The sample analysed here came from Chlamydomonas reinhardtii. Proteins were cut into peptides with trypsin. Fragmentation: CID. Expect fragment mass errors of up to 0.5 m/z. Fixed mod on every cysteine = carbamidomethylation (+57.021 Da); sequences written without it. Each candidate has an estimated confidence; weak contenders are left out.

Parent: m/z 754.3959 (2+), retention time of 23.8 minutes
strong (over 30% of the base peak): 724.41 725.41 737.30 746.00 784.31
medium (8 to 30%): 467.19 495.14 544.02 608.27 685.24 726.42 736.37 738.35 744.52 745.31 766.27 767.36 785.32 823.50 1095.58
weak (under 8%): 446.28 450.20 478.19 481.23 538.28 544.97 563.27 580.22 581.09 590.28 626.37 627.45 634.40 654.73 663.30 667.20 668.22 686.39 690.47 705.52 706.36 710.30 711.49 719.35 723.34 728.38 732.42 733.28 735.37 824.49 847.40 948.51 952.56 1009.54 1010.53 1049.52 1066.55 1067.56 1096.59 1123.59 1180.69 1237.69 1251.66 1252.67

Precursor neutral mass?
It comes to 1506.777 Da, via (m/z − 1.00728) × 2.

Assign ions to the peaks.
627.45 [y6] | 724.41 [y7] | 823.50 [y8] | 952.56 [y9] | 1009.54 [y10] | 1066.55 [y11] | 1123.59 [y12] | 1180.69 [y13] | 1237.69 [y14] | 685.24 [b10] | 784.31 [b11] | 706.36 [y7-H2O] | 481.23 [b8-H2O] | 538.28 [b9-H2O] | 667.20 [b10-H2O] | 766.27 [b11-H2O] | 745.31 [p-H2O^2] | 668.22 [b10-H2O isotope] | 686.39 [b10 isotope] | 725.41 [y7 isotope] | 767.36 [b11-H2O isotope] | 785.32 [b11 isotope] | 824.49 [y8 isotope] | 1010.53 [y10 isotope] | 1067.56 [y11 isotope]

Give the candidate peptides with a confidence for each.
AGAAGGGGGEVPPAQLAK (prob. 0.99)